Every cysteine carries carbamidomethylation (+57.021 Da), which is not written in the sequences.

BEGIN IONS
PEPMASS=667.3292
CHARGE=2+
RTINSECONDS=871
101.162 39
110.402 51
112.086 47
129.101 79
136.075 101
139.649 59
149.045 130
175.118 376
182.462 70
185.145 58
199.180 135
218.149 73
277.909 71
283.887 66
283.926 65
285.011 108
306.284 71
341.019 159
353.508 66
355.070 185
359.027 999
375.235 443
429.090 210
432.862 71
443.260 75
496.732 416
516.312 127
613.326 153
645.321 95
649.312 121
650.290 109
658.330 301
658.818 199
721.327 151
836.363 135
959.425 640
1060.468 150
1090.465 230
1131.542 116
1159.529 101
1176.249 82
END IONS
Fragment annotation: 175.118 (y(1)), 375.235 (y(3)), 650.290 (y(5)), 721.327 (y(6)), 836.363 (y(7)), 496.732 (y(8)++), 613.326 (b(5)), 959.425 (b(8)), 1060.468 (b(9)), 1159.529 (b(10)), 1090.465 (y(9)-NH3), 199.180 (a(2)), 1131.542 (a(10)), 658.330 (precursor-H2O++), 658.818 (precursor-NH3++), 112.086 (Imm-R-NH3)
Shortlist:
#1 LLDRDACDTVR (0.99)
PTMs: only the fixed ones
Cleavages seen: 7 of 10
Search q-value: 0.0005
Precursor neutral mass: 1332.644 Da
Order taken from the database: L1-D3, C7-D8

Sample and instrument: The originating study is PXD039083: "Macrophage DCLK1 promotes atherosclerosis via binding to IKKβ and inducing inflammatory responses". Source organism: Homo sapiens. The sample: strain: HEK293T; material: cell lysate immunoprecipitate; genotype: Flag-DCLK1 overexpression; extract: co-immunoprecipitation. Proteins were cut into peptides with trypsin. MS2 spectra: HCD, acquired on Q Exactive Plus.